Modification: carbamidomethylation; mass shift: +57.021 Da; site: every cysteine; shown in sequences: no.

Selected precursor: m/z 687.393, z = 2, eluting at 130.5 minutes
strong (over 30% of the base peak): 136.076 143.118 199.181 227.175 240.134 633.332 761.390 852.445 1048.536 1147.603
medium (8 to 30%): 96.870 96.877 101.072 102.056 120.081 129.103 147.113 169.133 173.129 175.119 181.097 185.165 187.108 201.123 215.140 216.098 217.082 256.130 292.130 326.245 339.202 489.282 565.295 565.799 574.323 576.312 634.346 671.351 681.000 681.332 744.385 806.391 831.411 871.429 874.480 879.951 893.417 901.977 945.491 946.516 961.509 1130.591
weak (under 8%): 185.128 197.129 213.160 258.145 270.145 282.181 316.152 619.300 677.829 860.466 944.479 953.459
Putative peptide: LLVSSLQGSSNLR - high, 99%
Calculated monoisotopic mass: 1372.7674 Da
Intensity explained: 50%
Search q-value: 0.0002
Neutral mass: 1372.771 Da
Residues whose order the peaks leave open: S10-L12
Ions assigned:
175.119: y1
489.282: y4
576.312: y5
633.332: y6
761.390: y7
874.480: y8
961.509: y9
1048.536: y10
1147.603: y11
227.175: b2
326.245: b3
944.479: y9-NH3
1130.591: y11-NH3
565.295: y11-H2O^2+
565.799: y11-NH3^2+
199.181: a2
173.129: SL-CO internal
185.165: LV-CO internal
187.108: VS internal
201.123: SL internal
213.160: LV internal
101.072: imm(Q)

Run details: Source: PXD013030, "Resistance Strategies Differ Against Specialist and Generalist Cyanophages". Sample conditions: organism: Synechococcus; treatment: cyanophage infection. Digestion of the proteins employed trypsin. Fragmentation was carried out by HCD, with Q Exactive as the instrument.